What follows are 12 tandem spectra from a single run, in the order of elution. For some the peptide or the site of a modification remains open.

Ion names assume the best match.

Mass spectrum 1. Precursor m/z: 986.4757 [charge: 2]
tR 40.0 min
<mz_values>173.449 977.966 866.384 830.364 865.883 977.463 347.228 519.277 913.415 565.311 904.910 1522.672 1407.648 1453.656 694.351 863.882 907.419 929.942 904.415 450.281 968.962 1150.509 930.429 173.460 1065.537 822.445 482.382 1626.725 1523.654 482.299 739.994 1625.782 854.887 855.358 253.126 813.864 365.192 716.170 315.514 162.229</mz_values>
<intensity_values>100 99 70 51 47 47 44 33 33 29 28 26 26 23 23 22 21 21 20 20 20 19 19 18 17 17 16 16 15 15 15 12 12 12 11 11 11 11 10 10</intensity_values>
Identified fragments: y3+ (347.228) | b4+ (450.281) | y5+ (519.277) | b5+ (565.311) | b6+ (694.351) | b7+ (822.445) | y14++ (830.364) | b15-H2O++ (854.887) | b15++ (863.882) | y15++ (865.883) | y15++ 13C (866.384) | b16-H2O++ (904.415) | b16-NH3++ (904.910) | y8+ (907.419) | b16++ (913.415) | y16++ (929.942) | precursor-H2O++ (977.463) | precursor-NH3++ (977.966) | b9+ (1065.537) | y10+ (1150.509) | y12+ (1407.648) | b12+ (1453.656) | y13+ (1522.672)
Likeliest peptide: LKAHDEKNEC[+58.0055]NIGDTVK, strong, 90%

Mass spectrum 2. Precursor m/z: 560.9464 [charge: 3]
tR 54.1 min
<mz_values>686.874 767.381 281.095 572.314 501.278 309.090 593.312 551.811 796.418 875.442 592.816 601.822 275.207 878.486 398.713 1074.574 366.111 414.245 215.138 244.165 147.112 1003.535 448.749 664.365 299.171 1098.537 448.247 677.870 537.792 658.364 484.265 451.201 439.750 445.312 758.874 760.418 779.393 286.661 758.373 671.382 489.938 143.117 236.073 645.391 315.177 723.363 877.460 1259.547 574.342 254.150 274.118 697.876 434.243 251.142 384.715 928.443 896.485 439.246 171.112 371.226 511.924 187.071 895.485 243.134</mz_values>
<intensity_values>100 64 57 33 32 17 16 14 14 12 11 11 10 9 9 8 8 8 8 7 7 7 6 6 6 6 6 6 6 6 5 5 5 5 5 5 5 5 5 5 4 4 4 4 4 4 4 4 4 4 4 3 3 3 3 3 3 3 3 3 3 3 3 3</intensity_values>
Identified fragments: internal GI-CO (143.117) | y1+ (147.112) | internal GI (171.112) | internal DA (187.071) | y2+ (275.207) | a2+ (281.095) | internal GIQ (299.171) | b2+ (309.090) | b3+ (366.111) | y12+++ (439.246) | y4+ (445.312) | y14+++ (511.924) | y10++ (537.792) | y11-H2O++ (592.816) | y11-NH3++ (593.312) | y11++ (601.822) | y6+ (645.391) | y12++ (658.364) | y13-H2O++ (677.870) | y13++ (686.874) | y14-H2O++ (758.373) | y14-NH3++ (758.874) | y7+ (760.418) | y14++ (767.381) | y8+ (875.442) | y9+ (1003.535) | y10+ (1074.574)
Likeliest peptide: FC[+58.0055]GIQAKDDAEAVKK, strong, 90%

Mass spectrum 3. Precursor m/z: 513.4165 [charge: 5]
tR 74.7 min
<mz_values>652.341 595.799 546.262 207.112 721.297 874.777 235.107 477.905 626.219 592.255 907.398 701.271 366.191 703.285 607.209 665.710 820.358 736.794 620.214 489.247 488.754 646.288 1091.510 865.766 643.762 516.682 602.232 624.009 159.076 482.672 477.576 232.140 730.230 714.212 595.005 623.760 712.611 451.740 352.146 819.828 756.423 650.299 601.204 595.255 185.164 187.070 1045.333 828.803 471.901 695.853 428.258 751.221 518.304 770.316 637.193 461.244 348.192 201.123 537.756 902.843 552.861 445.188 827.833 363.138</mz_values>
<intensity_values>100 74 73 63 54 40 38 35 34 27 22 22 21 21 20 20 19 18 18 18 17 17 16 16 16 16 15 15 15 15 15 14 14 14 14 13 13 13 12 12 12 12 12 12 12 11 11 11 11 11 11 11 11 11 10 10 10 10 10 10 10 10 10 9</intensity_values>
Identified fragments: a2+ (159.076) | b2+ (187.070) | y5-H2O++ (352.146) | b4+ (428.258) | y3+ (445.188) | y4+ (592.255) | y10-NH3++ (595.255) | y16+++ (602.232) | y11-NH3++ (623.760) | b6+ (646.288) | y5-H2O+ (703.285) | y19+++ (712.611) | y5+ (721.297) | b14++ (736.794) | b16-H2O++ (819.828) | y6+ (820.358) | y16++ (902.843) | y7+ (907.398)
Likeliest peptide: ADLKC[+58.0055]GIC[+58.0055]GEHGGDPSSVEFC[+58.0055]HK, strong, 90%

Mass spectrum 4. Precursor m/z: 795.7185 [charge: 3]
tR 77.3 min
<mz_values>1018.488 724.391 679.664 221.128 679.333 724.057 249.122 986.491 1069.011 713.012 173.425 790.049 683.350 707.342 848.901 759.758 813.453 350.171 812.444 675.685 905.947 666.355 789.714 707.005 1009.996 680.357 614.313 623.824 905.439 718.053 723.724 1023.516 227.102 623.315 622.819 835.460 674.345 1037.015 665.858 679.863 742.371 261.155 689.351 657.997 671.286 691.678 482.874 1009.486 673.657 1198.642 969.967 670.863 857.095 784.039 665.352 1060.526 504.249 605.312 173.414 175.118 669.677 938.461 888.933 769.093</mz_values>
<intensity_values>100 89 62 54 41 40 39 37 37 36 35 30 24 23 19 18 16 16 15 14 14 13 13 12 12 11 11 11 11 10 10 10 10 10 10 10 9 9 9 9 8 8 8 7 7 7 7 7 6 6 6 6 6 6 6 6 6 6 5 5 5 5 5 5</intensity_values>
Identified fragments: a2+ (221.128) | b2+ (249.122) | y2+ (261.155) | b3+ (350.171) | y4+ (504.249) | y5+ (605.312) | internal PEISED (671.286) | y11-H2O++ (674.345) | y17+++ (679.333) | y17+++ 13C (679.664) | y11++ (683.350) | b6+ (689.351) | y18+++ (713.012) | precursor-H2O+++ (789.714) | precursor-NH3+++ (790.049) | y14++ (848.901) | b8+ (905.439) | b17++ (969.967) | y17-CH4SO++ (986.491) | y17-H2O++ (1009.486) | y17-H2O++ 13C (1009.996) | y17++ (1018.488) | y18-CH4SO++ (1037.015) | y18++ (1069.011)
Likeliest peptide: TFTPEISEDKRTEM(+15.99)VTGWNK, strong, 90%

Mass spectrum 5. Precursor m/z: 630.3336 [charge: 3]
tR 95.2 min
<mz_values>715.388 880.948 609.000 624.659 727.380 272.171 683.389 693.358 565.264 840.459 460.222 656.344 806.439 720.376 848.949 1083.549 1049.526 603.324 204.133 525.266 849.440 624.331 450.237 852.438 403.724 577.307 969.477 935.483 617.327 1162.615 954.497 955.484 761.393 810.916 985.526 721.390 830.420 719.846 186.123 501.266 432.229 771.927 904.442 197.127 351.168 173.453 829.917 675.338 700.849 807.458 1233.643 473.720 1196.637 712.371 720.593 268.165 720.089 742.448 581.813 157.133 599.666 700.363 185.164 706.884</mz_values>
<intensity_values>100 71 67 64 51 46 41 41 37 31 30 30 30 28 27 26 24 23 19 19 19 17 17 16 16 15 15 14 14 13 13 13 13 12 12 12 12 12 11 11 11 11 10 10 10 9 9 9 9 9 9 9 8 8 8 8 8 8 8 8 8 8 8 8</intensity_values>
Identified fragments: b2+ (186.123) | internal PV (197.127) | y2+ (204.133) | internal PVA (268.165) | y3+ (351.168) | y7++ (403.724) | y4-H2O+ (432.229) | y4+ (450.237) | b4+ (460.222) | y5-CH4SO+ (501.266) | y9++ (525.266) | y5+ (565.264) | y10++ (581.813) | precursor-CH4SO+++ (609.000) | y11++ (617.327) | precursor-H2O+++ (624.331) | precursor-NH3+++ (624.659) | b6+ (656.344) | y13-CH4SO++ (683.389) | y6+ (693.358) | y13++ (715.388) | b13++ (720.376) | b7+ (727.380) | y7-CH4SO+ (742.448) | b14-NH3++ (761.393) | y14++ (771.927) | y7+ (806.439) | b8+ (840.459) | y16-CH4SO++ (848.949) | y15++ (852.438) | y16++ (880.948) | y8+ (935.483) | b9+ (954.497) | y9-CH4SO+ (985.526) | y9+ (1049.526) | b10+ (1083.549) | y10+ (1162.615) | b11+ (1196.637) | y11+ (1233.643)
Likeliest peptide: KGC[+58.0055]LPVALNELKDVM[+15.9949]GK, strong, 90%

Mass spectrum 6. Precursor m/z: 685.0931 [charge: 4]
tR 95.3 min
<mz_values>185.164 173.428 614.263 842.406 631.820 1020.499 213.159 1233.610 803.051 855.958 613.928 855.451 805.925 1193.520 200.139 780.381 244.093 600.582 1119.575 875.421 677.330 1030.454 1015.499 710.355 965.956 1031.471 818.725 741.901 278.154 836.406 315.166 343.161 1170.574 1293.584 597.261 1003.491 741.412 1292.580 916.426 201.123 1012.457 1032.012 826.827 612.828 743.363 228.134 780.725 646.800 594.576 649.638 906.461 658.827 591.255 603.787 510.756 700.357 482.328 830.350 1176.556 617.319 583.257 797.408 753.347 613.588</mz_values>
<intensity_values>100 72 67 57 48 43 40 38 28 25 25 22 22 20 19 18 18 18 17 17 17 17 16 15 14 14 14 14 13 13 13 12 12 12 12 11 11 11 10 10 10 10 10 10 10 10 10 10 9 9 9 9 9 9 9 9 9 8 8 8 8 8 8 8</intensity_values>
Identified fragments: a2+ (185.164) | b2+ (213.159) | internal ADG (244.093) | y2+ (278.154) | internal VNE (343.161) | y8++ (510.756) | y10++ (617.319) | y21+++ (780.381) | y22+++ (818.725) | y23+++ (842.406) | y24+++ (875.421) | y7+ (906.461) | y8-NH3+ (1003.491) | y8+ (1020.499) | y9+ (1119.575) | y10+ (1233.610)
Likeliest peptide: LVADGGYGHTASLYVNVNEEEKIMK, strong, 90%

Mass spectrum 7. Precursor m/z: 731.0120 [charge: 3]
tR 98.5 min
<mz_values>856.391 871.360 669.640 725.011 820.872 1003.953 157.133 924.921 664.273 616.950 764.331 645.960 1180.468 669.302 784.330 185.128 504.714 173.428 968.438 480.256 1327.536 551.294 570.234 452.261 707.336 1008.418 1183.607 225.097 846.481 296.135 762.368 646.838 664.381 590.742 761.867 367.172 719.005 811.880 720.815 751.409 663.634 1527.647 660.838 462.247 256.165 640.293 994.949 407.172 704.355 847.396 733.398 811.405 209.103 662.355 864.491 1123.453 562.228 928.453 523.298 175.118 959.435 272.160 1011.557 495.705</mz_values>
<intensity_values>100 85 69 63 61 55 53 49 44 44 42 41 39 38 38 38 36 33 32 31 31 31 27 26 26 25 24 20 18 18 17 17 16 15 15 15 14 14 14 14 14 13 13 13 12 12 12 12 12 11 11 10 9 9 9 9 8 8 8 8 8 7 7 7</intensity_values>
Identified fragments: a2+ (157.133) | y1+ (175.118) | b2+ (185.128) | internal HA (209.103) | internal SH (225.097) | b3+ (256.165) | internal IAS (272.160) | internal ASH (296.135) | internal ASHA (367.172) | y3+ (407.172) | a5+ (452.261) | b5-H2O+ (462.247) | b5+ (480.256) | y8-H2O++ (495.705) | y8++ (504.714) | a6+ (523.298) | b6+ (551.294) | y9++ (562.228) | y4+ (570.234) | y10++ (590.742) | y17+++ (645.960) | b13++ (660.838) | y11++ (664.273) | b7+ (664.381) | y5+ (669.302) | y18+++ (669.640) | b14++ (704.355) | y19+++ (707.336) | y12++ (720.815) | precursor-H2O+++ (725.011) | b8-H2O+ (733.398) | b8+ (751.409) | b15++ (761.867) | b15++ 13C (762.368) | y13++ (764.331) | y6+ (784.330) | b16++ (811.405) | y14++ (820.872) | b9-H2O+ (846.481) | y15++ (856.391) | b9+ (864.491) | y7+ (871.360) | y16++ (924.921) | b18++ (928.453) | y17-H2O++ (959.435) | y17++ (968.438) | y18-H2O++ (994.949) | y18++ (1003.953) | y8+ (1008.418) | b10+ (1011.557) | y9+ (1123.453) | y10+ (1180.468) | b12+ (1183.607) | y11+ (1327.536) | y13+ (1527.647)
Likeliest peptide: AIASHALSIFGDHSDVYAC[+58.0055]R, weak, 45% or ALASHALSIFGDHSDVYAC[+58.0055]R, weak, 45%

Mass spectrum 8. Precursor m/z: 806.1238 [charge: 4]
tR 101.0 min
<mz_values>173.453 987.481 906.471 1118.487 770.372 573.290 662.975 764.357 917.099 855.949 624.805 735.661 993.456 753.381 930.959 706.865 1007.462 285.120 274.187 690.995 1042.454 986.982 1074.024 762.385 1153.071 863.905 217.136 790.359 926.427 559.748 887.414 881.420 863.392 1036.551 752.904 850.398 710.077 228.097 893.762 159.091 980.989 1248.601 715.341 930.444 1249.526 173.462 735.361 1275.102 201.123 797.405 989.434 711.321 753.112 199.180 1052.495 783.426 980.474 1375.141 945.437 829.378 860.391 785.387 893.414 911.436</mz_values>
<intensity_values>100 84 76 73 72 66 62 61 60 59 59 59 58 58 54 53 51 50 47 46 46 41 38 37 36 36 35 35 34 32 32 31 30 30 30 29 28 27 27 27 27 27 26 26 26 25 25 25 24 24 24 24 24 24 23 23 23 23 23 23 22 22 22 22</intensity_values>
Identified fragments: y2-NH3+ (201.123) | a2+ (217.136) | b9++ (559.748) | y5+ (573.290) | y14++ (706.865) | y15-NH3++ (762.385) | y7+ (783.426) | y16-H2O++ (797.405) | y17++ (855.949) | b7+ (860.391) | y18++ (906.471) | y19++ (986.982) | y19++ 13C (987.481) | b8+ (989.434) | y20++ (1052.495) | b9+ (1118.487) | b10+ (1249.526)
Likeliest peptide: MIYSHEVEEMC[+58.0055]TVAQGVHHGAAPIPEEAK, strong, 90%

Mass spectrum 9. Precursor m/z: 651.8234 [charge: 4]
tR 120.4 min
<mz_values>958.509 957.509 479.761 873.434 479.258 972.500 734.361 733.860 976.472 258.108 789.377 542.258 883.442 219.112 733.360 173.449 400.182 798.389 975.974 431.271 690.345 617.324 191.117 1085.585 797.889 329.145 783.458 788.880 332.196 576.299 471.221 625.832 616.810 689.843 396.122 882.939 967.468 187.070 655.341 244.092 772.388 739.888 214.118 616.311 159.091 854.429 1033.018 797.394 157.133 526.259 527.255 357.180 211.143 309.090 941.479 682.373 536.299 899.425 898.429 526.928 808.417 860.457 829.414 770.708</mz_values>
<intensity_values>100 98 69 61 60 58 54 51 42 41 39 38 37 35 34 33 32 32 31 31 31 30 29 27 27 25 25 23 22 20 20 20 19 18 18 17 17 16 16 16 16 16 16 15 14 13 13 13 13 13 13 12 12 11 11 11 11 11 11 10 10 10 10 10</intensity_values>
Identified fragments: internal AAA (214.118) | internal GEG (244.092) | b3+ (258.108) | b4+ (329.145) | internal IGEG (357.180) | internal SFC[+58.0055] (396.122) | b5+ (400.182) | y3+ (431.271) | b6+ (471.221) | y9++ (479.258) | y9++ 13C (479.761) | b7+ (542.258) | y11++ (616.311) | y11++ 13C (616.810) | b8+ (655.341) | y12++ (689.843) | y13++ (733.360) | y13++ 13C (733.860) | y13++ 13C2 (734.361) | y14-NH3++ (788.880) | y14-NH3++ 13C (789.377) | y14++ (797.394) | y8+ (860.457) | y16-H2O++ (873.434) | b11+ (898.429) | b11+ 13C (899.425) | y9+ (957.509) | y9+ 13C (958.509)
Likeliest peptide: AADAAAAIGEGLQSFC[+58.0055]IPGSVADQRK, strong, 90%

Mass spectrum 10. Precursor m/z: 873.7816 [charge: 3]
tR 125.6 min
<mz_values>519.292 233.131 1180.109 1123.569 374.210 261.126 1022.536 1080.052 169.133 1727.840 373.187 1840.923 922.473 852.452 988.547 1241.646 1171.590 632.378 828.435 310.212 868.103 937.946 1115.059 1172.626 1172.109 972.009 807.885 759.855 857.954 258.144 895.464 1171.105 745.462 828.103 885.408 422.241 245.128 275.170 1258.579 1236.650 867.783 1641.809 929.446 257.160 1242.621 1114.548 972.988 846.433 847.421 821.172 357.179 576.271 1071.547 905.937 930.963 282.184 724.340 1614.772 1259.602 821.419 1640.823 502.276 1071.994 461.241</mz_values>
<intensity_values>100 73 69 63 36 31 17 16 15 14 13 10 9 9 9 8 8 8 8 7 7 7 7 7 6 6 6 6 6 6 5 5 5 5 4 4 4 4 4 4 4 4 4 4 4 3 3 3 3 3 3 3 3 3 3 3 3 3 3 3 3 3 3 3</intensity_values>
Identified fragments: a2+ (233.131) | internal PF (245.128) | y2-H2O+ (257.160) | y2-NH3+ (258.144) | b2+ (261.126) | y2+ (275.170) | b3-CH4SO+ (310.212) | internal VEQ (357.179) | internal PFQ (373.187) | b3+ (374.210) | y3+ (422.241) | b4+ (461.241) | y4+ (519.292) | b5+ (576.271) | y5+ (632.378) | b12++ (724.340) | y6+ (745.462) | b13++ (759.855) | b14-NH3++ (807.885) | precursor-CH4SO+++ (852.452) | y14++ (857.954) | precursor-H2O+++ (867.783) | precursor-NH3+++ (868.103) | y15++ (922.473) | b16++ (937.946) | y16++ (972.009) | y8+ (988.547) | y17++ (1022.536) | y18-NH3++ (1071.547) | y18++ (1080.052) | y19-H2O++ (1114.548) | y19-NH3++ (1115.059) | y19++ (1123.569) | y20-H2O++ (1171.105) | b10-H2O+ (1171.590) | y20++ (1180.109) | y21++ (1236.650) | b14-NH3+ (1614.772) | b15-H2O+ (1727.840)
Likeliest peptide: M(+15.99)ILSDTVEQREEALNELIPFQK, very strong, 99%

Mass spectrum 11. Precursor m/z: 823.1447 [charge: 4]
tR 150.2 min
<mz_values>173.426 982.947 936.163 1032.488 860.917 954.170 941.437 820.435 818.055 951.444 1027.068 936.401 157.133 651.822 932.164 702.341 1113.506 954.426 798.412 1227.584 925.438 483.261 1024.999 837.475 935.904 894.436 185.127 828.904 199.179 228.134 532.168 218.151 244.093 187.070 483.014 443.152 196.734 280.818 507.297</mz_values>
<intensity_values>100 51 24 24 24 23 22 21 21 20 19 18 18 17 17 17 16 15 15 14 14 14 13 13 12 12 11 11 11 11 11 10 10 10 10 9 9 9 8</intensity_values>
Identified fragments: y2+ (218.151) | b6-H2O+ (507.297) | y11++ (651.822) | y12++ (702.341) | b9+ (837.475) | y15++ (860.917) | y16++ (925.438) | y17++ (982.947) | y18++ (1032.488) | b11+ (1113.506)
Likeliest peptide: TAPAAIQIAC[+58.0055]DLVDEGM[+15.9949]ITPEEAVC[+58.0055]RIEAK, strong, 90%

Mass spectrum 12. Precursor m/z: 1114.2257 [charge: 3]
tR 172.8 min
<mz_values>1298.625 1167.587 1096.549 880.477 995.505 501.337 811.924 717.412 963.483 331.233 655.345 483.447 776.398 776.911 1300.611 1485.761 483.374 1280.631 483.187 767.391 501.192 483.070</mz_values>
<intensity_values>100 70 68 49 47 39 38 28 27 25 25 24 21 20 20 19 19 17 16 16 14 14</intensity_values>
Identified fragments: y3+ (331.233) | y5+ (501.337) | b14++ (655.345) | y7+ (717.412) | b16-H2O++ (767.391) | b16++ (776.398) | b17++ (811.924) | y8+ (880.477) | b20-H2O++ (963.483) | y9+ (995.505) | y10+ (1096.549) | y11+ (1167.587) | y12-H2O+ (1280.631) | y12+ (1298.625)
Likeliest peptide: GLTSASGVDVLTHALEAYASVMATDYTDGLALK, strong, 90%

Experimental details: The sample: material: cell lysate; treatment: vehicle (DMSO); time: 4 h. Protease: trypsin. Note that the instrument was Orbitrap Fusion.